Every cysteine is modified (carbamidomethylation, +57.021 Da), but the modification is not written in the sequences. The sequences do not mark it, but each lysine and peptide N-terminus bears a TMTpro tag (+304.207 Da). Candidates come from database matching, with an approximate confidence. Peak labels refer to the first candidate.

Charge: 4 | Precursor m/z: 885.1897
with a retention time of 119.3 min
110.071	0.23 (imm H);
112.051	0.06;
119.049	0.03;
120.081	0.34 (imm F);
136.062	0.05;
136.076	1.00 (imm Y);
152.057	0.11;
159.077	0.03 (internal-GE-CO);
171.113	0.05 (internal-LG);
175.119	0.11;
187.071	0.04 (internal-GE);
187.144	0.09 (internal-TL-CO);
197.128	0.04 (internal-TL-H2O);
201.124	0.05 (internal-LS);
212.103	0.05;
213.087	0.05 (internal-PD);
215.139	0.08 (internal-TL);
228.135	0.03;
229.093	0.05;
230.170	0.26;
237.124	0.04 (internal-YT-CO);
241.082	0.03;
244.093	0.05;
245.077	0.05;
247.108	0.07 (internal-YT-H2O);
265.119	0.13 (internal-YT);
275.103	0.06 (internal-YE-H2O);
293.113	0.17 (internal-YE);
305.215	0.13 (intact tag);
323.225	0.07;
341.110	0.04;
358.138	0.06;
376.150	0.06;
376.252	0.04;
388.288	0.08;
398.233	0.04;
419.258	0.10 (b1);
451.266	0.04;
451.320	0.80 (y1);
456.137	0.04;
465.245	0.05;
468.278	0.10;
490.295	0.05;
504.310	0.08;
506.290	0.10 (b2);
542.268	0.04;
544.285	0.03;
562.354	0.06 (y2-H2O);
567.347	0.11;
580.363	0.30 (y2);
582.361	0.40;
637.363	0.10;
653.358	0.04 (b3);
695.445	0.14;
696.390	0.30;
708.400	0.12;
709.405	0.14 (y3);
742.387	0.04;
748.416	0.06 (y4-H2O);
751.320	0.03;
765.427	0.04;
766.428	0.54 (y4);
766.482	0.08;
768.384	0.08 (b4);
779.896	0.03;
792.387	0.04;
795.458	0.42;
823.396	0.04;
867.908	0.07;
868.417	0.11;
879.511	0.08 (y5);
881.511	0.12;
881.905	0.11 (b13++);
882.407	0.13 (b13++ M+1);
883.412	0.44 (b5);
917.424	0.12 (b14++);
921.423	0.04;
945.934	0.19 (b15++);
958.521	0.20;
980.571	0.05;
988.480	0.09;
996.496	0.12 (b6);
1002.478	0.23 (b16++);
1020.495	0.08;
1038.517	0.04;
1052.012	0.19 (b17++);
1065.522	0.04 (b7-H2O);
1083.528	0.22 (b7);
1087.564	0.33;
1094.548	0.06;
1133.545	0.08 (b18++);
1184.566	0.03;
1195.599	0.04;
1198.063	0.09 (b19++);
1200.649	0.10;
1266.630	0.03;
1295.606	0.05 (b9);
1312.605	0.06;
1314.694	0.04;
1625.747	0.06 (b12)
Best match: NSFDDLSPDCLGHAGLVYEYTLGEEK (very high)
Modifications: only the fixed ones | Elemental formula: C144[13C]14H239N33[15N]4O52S | Theoretical neutral mass: 3536.7267 Da | Intensity explained: 58% | Bonds covered: 21 of 25 | From protein: T-complex protein 1 subunit zeta (CCT6A, P40227) | Position in protein: 334-359 | Organism: Homo sapiens | Specificity: one end was not made by the enzyme | Residues whose order the peaks leave open: P8-D9, C10-G12, Y20-T21

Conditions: Species sampled: Homo sapiens. The digestion used trypsin. These are HCD spectra acquired on Orbitrap Exploris 480.